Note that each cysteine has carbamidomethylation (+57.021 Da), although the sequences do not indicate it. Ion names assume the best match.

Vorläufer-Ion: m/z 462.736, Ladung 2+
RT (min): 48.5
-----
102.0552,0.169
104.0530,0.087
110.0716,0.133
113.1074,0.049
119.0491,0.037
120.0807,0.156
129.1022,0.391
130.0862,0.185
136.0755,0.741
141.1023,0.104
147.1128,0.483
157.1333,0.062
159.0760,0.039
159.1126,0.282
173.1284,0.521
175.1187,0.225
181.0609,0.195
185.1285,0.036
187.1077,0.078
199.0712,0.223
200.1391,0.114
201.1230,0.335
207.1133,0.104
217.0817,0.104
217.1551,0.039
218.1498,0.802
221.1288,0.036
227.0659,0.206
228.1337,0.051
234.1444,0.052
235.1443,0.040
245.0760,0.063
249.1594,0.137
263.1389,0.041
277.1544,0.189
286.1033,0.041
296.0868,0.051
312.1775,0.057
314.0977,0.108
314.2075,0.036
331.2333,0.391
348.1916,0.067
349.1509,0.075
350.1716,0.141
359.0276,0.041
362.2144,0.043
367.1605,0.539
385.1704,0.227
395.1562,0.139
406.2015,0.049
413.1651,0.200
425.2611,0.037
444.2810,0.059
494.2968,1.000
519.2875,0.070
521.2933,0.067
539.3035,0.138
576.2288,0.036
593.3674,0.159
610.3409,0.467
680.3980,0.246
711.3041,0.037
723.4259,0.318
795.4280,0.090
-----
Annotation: 147.1128 y(1) +K | 218.1498 y(2) +A | 331.2333 y(3) +L | 494.2968 y(4) +Y | 593.3674 y(5) +V | 680.3980 y(6) +S | 795.4280 y(7) +D | 245.0760 b(2) +ED | 129.1022 y(1)-H2O | 130.0862 y(1)-NH3 | 200.1391 y(2)-H2O | 201.1230 y(2)-NH3 | 314.2075 y(3)-NH3 | 227.0659 b(2)-H2O | 314.0977 b(3)-H2O | 413.1651 b(4)-H2O | 576.2288 b(5)-H2O | 102.0552 a(1) | 217.0817 a(2) | 157.1333 internal LA-CO | 159.1126 internal SV-CO | 185.1285 internal LA | 187.1077 internal SV | 235.1443 internal VY-CO | 249.1594 internal YL-CO | 263.1389 internal VY | 277.1544 internal YL | 348.1916 internal YLA | 350.1716 internal SVY | 136.0755 imm. Y
Peptide matches:
- EDSVYLAK 99%
Formula: C41H65N9O15 | Calculated monoisotopic mass: 923.4600 Da | Backbone bonds with an ion: 7 of 7 | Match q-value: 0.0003 | Protein's organism: Candida albicans | Observed mass: 923.457 Da | Order taken from the database: none

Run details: Enzyme: trypsin. Spectra were acquired by HCD fragmentation.